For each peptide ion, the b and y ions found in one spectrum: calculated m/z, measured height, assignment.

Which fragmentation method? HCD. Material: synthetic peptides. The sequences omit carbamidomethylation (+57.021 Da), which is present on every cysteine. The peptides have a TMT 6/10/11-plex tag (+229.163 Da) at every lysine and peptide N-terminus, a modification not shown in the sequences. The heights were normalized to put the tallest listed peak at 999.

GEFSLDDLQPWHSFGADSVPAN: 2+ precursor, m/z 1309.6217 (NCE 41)
* 993.473 | 999 [b7]
* 878.446 | 350 [b6]
* 416.234 | 340 [b2]
* 650.335 | 330 [b4]
* 1234.615 | 330 [b9]
* 1106.557 | 240 [b8]
* 563.303 | 220 [b3]
* 301.151 | 140 [y3]
* 763.419 | 130 [b5]
* 287.192 | 100 [b1]
* 204.098 | 40 [y2]
* 827.907 | 30 [b12++]
* 133.061 | 20 [y1]
* 871.423 | 20 [b13++]
* 1066.500 | 20 [b17++]
* 602.278 | 10 [y6]
* 973.468 | 10 [b15++]
* 1331.668 | 10 [b10]
* 1517.747 | 10 [b11]

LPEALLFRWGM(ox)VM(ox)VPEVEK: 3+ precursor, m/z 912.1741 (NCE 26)
* 343.254 | 999 [b1]
* 830.482 | 500 [y5]
* 1196.634 | 437 [y18++]
* 376.276 | 187 [y1]
* 604.387 | 125 [y3]
* 415.745 | 62 [y5++]
* 505.318 | 62 [y2]
* 569.350 | 62 [b3]
* 585.366 | 62 [b8++]
* 903.486 | 62 [b13++]
* 929.551 | 62 [y6]
* 953.020 | 62 [b14++]

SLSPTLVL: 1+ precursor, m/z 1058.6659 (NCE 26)
* 927.571 | 999 [b7]
* 828.503 | 569 [b6]
* 517.318 | 500 [b3]
* 715.419 | 160 [b5]
* 430.286 | 140 [b2]
* 542.355 | 60 [y5]
* 317.202 | 40 [b1]
* 629.387 | 20 [y6]

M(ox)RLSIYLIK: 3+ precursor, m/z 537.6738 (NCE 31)
* 489.360 | 999 [y2]
* 376.276 | 849 [y1]
* 602.444 | 539 [y3]
* 765.507 | 430 [y4]
* 561.831 | 310 [b7++]
* 505.289 | 260 [b6++]
* 617.908 | 160 [y8++]
* 267.157 | 110 [b2++]
* 367.215 | 80 [b4++]
* 423.757 | 80 [b5++]
* 245.184 | 60 [y2++]
* 878.591 | 60 [y5]
* 1078.707 | 50 [y7]
* 301.726 | 40 [y3++]
* 1009.570 | 40 [b6]
* 846.507 | 30 [b5]
* 323.699 | 20 [b3++]
* 383.257 | 20 [y4++]
* 1122.654 | 20 [b7]
* 1235.738 | 20 [b8]
* 377.206 | 10 [b1]

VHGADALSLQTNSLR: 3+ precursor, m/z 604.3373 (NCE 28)
* 390.714 | 999 [b6++]
* 355.195 | 569 [b5++]
* 590.326 | 330 [y5]
* 718.384 | 330 [y6]
* 918.500 | 280 [y8]
* 490.772 | 260 [b8++]
* 447.256 | 210 [b7++]
* 831.468 | 150 [y7]
* 780.420 | 140 [b6]
* 489.278 | 90 [y4]
* 175.119 | 70 [y1]
* 297.682 | 60 [b4++]
* 611.343 | 60 [b10++]
* 709.383 | 60 [b5]
* 893.504 | 60 [b7]
* 466.298 | 50 [b2]
* 262.163 | 40 [b3++]
* 547.314 | 40 [b9++]
* 359.696 | 30 [y6++]
* 375.235 | 30 [y3]
* 594.356 | 30 [b4]
* 1031.584 | 30 [y9]
* 233.652 | 20 [b2++]
* 288.203 | 20 [y2]
* 329.239 | 20 [b1]
* 523.319 | 20 [b3]
* 661.867 | 20 [b11++]
* 980.536 | 20 [b8]
* 416.238 | 10 [y7++]
* 459.754 | 10 [y8++]
* 762.404 | 10 [b13++]
* 1217.648 | 10 [y11]

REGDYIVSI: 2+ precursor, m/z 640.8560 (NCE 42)
* 344.185 | 999 [b4++]
* 425.716 | 270 [b5++]
* 687.362 | 250 [b4]
* 219.134 | 140 [y2]
* 482.258 | 140 [b6++]
* 850.426 | 120 [b5]
* 132.102 | 70 [y1]
* 963.510 | 50 [b6]
* 531.793 | 30 [b7++]
* 386.271 | 20 [b1]
* 575.309 | 10 [b8++]

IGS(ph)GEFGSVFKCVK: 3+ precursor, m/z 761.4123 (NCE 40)
* 376.276 | 999 [y1]
* 343.254 | 609 [b1]
* 635.375 | 420 [y3]
* 400.276 | 310 [b2]
* 570.354 | 290 [y5++]
* 475.344 | 230 [y2]
* 765.449 | 180 [y9++]
* 858.481 | 180 [y11++]
* 496.820 | 150 [y4++]
* 619.888 | 140 [y6++]
* 691.915 | 130 [y8++]
* 663.404 | 100 [y7++]
* 992.633 | 90 [y4]
* 1139.701 | 90 [y5]
* 753.338 | 50 [b5]
* 1382.823 | 50 [y8]
* 829.971 | 30 [y10++]
* 1238.770 | 30 [y6]

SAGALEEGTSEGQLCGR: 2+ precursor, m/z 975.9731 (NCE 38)
* 516.298 | 999 [b4]
* 690.335 | 699 [y6]
* 317.202 | 679 [b1]
* 1064.479 | 679 [y10]
* 445.261 | 629 [b3]
* 629.382 | 609 [b5]
* 758.425 | 529 [b6]
* 388.239 | 490 [b2]
* 887.467 | 450 [b7]
* 175.119 | 360 [y1]
* 1193.521 | 330 [y11]
* 232.140 | 250 [y2]
* 392.171 | 240 [y3]
* 1322.564 | 210 [y12]
* 1435.648 | 170 [y13]
* 505.255 | 150 [y4]
* 1045.536 | 150 [b9]
* 906.410 | 140 [y8]
* 944.489 | 140 [b8]
* 819.378 | 100 [y7]
* 1446.691 | 100 [b13]
* 1634.744 | 100 [y16]
* 1007.457 | 90 [y9]
* 1132.568 | 90 [b10]

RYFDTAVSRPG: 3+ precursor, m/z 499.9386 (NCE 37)
* 406.219 | 999 [b4++]
* 687.378 | 719 [y7]
* 515.294 | 490 [y5]
* 173.092 | 410 [y2]
* 586.331 | 410 [y6]
* 416.225 | 340 [y4]
* 492.261 | 300 [b6++]
* 541.795 | 170 [b7++]
* 802.405 | 150 [y8]
* 456.742 | 140 [b5++]
* 193.639 | 100 [b1++]
* 585.311 | 100 [b8++]
* 983.515 | 100 [b6]
* 811.430 | 90 [b4]
* 348.705 | 50 [b3++]
* 912.478 | 50 [b5]
* 949.474 | 50 [y9]
* 1112.537 | 50 [y10]
* 275.171 | 40 [b2++]
* 386.271 | 40 [b1]
* 696.403 | 40 [b3]
* 1082.583 | 30 [b7]
* 1169.615 | 30 [b8]
* 329.193 | 20 [y3]

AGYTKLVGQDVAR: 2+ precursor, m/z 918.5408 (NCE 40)
* 345.224 | 999 [y3]
* 175.119 | 789 [y1]
* 746.432 | 529 [b10++]
* 301.207 | 240 [b1]
* 358.229 | 210 [b2]
* 645.331 | 210 [y6]
* 979.598 | 200 [b5]
* 521.292 | 190 [b3]
* 596.379 | 170 [b7++]
* 246.156 | 140 [y2]
* 744.400 | 140 [y7]
* 795.966 | 120 [b11++]
* 857.484 | 120 [y8]
* 546.845 | 110 [b6++]
* 622.340 | 110 [b4]
* 1092.682 | 110 [b6]
* 1491.857 | 110 [b10]
* 460.251 | 90 [y4]
* 658.398 | 80 [y10++]
* 831.485 | 70 [b12++]
* 624.889 | 50 [b8++]
* 1315.790 | 50 [y10]
* 768.441 | 40 [y12++]
* 1214.742 | 40 [y9]

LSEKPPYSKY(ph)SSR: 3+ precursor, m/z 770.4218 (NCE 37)
* 458.797 | 999 [b4++]
* 697.339 | 849 [y9++]
* 343.254 | 749 [b1]
* 1068.073 | 749 [b12++]
* 1393.672 | 719 [y9]
* 559.329 | 609 [b3]
* 175.119 | 599 [y1]
* 916.587 | 559 [b4]
* 984.006 | 460 [y12++]
* 875.968 | 300 [y10++]
* 637.381 | 280 [b7++]
* 507.323 | 250 [b5++]
* 1296.619 | 240 [y8]
* 518.755 | 210 [y6++]
* 430.286 | 180 [b2]
* 262.151 | 160 [y2]
* 349.183 | 150 [y3]
* 859.526 | 140 [b9++]
* 648.813 | 110 [y8++]
* 592.213 | 100 [y4]
* 680.897 | 100 [b8++]

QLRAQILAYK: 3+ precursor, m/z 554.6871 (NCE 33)
* 610.376 | 999 [y3]
* 376.276 | 874 [y1]
* 539.339 | 749 [y2]
* 526.843 | 500 [b7++]
* 562.361 | 500 [b8++]
* 723.460 | 500 [y4]
* 413.758 | 250 [b5++]
* 470.301 | 250 [b6++]
* 652.916 | 250 [y9++]
* 314.211 | 125 [b3++]
* 643.893 | 125 [b9++]

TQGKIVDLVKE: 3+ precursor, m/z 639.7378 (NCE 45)
* 600.871 | 999 [b7++]
* 505.318 | 320 [y2]
* 717.471 | 280 [y4]
* 437.282 | 270 [b4++]
* 331.218 | 240 [b1]
* 604.387 | 160 [y3]
* 832.498 | 150 [y5]
* 459.276 | 140 [b2]
* 543.358 | 140 [b6++]
* 493.824 | 120 [b5++]
* 657.413 | 120 [b8++]
* 516.298 | 100 [b3]
* 931.566 | 100 [y6]
* 1200.735 | 80 [b7]
* 873.556 | 60 [b4]
* 706.948 | 50 [b9++]
* 729.968 | 30 [y9++]
* 701.458 | 20 [y8++]